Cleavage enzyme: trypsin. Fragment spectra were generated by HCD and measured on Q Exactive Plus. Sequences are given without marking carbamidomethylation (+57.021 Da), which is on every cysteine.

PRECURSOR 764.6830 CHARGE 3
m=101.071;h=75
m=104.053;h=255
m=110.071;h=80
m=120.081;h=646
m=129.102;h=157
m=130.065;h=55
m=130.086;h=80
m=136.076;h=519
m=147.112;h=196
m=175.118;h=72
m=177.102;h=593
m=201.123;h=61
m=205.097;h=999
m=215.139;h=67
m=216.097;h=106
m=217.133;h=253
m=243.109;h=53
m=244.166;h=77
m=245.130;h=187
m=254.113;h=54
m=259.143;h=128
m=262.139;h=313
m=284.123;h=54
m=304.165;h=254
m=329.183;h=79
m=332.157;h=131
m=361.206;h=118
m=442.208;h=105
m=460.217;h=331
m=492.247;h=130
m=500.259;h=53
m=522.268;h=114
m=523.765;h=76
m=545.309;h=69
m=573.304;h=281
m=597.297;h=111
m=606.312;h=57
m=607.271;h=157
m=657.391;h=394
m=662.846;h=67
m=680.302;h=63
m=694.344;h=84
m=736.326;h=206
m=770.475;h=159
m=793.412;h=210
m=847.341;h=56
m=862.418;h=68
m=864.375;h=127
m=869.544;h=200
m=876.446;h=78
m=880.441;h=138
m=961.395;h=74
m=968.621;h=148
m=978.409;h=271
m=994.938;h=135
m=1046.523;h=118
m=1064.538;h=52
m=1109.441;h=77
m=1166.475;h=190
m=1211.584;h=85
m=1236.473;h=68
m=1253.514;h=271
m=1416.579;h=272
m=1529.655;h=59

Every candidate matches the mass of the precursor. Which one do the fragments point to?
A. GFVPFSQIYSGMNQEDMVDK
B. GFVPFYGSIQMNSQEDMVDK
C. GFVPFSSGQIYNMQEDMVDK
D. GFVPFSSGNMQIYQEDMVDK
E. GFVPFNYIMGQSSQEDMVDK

A fits best. How many b and y ions does each candidate match? 17 for A, 10 for B, 11 for C, 10 for D and 10 for E.

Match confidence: confident
Ions assigned: immonium Q = 101.07 | immonium M = 104.05 | immonium F = 120.08 | y1-H2O = 129.10 | y1-NH3 = 130.09 | immonium Y = 136.08 | y1 = 147.11 | a2 = 177.10 | b2 = 205.10 | internal SQ = 216.10 | internal PF-CO = 217.13 | internal NQ = 243.11 | internal PF = 245.13 | y2 = 262.14 | b3 = 304.17 | internal SQI = 329.18 | internal PFS = 332.16 | y3 = 361.21 | internal PFSQ = 460.22 | y4 = 492.25 | internal PFSQI = 573.30 | y5 = 607.27 | y6 = 736.33 | y7-NH3 = 847.34 | y7 = 864.38 | b8 = 876.45 | y8-NH3 = 961.40 | y8 = 978.41 | y17^2 = 994.94 | y9 = 1109.44 | y10 = 1166.48 | y11-NH3 = 1236.47 | y11 = 1253.51 | y12 = 1416.58 | y13 = 1529.66